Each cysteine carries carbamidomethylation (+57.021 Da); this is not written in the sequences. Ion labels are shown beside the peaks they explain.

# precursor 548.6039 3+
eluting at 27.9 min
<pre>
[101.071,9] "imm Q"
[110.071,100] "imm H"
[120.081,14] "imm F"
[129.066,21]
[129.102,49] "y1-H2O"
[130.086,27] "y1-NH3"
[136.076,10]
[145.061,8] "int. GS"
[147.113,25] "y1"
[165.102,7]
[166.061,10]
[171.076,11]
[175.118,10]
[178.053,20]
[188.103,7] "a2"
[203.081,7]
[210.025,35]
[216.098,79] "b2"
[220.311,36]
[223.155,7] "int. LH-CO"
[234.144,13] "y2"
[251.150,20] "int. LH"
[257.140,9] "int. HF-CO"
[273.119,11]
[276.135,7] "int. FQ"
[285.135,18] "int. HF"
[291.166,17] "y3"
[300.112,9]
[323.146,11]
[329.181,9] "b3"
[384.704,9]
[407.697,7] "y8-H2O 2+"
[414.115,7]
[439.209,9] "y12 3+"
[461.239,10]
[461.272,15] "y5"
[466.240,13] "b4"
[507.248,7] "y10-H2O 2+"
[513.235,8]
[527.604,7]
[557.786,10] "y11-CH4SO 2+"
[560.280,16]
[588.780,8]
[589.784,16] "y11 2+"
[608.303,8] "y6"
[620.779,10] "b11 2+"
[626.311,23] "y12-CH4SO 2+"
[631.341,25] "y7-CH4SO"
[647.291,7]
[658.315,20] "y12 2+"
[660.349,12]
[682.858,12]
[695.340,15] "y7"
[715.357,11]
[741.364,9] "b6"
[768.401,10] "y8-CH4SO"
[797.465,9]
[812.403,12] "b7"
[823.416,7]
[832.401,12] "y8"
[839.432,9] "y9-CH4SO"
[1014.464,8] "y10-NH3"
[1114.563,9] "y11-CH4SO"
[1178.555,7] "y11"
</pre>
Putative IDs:
1. TNLHFQAHSM[+15.9949]GLGSK: 0.99
PTMs: oxidation on M10 | Chemical formula: C70H110N22O22S | Error: +0.8 ppm | Bonds covered: 12 of 14 | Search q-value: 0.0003 | Termini: one end was not made by the enzyme

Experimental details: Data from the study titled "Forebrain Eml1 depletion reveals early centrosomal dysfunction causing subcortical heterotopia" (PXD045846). The sample was sourced from Mus musculus. Conditions of this sample: strain: Neuro2A; material: cells; genotype: BioID-EML1 T243A mutant; treatment: biotin; dose: 0.05 mM; extract: streptavidin pull-down of biotinylated proteins. The peptides come from proteins digested with trypsin. These are HCD spectra acquired on Q Exactive.